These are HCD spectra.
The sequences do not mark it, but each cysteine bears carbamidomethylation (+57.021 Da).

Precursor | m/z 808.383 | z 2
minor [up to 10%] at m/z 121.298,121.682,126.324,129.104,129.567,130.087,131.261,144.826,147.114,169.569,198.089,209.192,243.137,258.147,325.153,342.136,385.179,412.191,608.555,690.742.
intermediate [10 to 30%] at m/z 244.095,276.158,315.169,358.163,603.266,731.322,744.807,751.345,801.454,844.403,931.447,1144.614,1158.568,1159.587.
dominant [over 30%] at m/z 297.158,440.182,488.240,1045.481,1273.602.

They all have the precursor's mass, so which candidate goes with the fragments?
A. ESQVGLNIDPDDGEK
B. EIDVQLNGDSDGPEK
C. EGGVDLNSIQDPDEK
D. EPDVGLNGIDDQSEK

Candidate C.

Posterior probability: 99%
What each peak is: y4 488.24, y9 1045.48, b5-H2O 440.18, internal-LNS-H2O 297.16, y11 1273.60, y8 931.45, y5 603.27, y2 276.16, y6 731.32, y10 1158.57, b3 244.10, internal-LNS 315.17, y7 844.40, y1-H2O 129.10, b4-H2O 325.15, y1-NH3 130.09, y1 147.11, y2-H2O 258.15